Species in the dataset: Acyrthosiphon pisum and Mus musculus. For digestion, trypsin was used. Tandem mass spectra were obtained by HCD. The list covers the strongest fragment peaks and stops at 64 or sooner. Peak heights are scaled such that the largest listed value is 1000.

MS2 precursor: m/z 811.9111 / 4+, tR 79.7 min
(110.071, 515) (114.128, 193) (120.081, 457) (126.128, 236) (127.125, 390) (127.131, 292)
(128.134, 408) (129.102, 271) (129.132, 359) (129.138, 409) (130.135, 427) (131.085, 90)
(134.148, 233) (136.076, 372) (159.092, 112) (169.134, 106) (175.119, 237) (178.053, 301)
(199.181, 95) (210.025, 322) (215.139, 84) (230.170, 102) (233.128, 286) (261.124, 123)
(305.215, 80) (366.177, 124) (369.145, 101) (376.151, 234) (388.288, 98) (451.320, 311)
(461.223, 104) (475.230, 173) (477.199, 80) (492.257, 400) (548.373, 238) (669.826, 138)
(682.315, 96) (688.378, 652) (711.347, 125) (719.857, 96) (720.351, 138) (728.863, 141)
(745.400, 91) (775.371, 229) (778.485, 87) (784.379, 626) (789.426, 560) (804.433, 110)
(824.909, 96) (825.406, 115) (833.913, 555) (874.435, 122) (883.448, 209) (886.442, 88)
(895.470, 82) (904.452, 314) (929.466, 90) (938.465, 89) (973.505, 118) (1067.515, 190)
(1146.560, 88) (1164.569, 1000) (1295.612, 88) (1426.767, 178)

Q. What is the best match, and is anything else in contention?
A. VEHTSQGAKWVDTQVVLAMPYDTPVPGYR
Confidence in the match: 0.99

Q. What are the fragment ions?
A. H immonium = 110.071; Y immonium = 136.076; W immonium = 159.092; y1 = 175.119; internal-PY-CO = 233.128; internal-PY = 261.124; b3 = 366.177; internal-PYD = 376.151; b9-NH3++ = 461.223; y4-NH3 = 475.230; internal-PYDT = 477.199; y4 = 492.257; b12++ = 669.826; b6 = 682.315; y6 = 688.378; b13-H2O++ = 711.347; b13++ = 720.351; b14-H2O++ = 775.371; b14++ = 784.379; y7 = 789.426; b15-H2O++ = 824.909; b15-NH3++ = 825.406; b15++ = 833.913; b16-H2O++ = 874.435; b16++ = 883.448; y8-H2O = 886.442; y8 = 904.452; b9 = 938.465; y9 = 1067.515; y10-H2O = 1146.560; y10 = 1164.569; y11 = 1295.612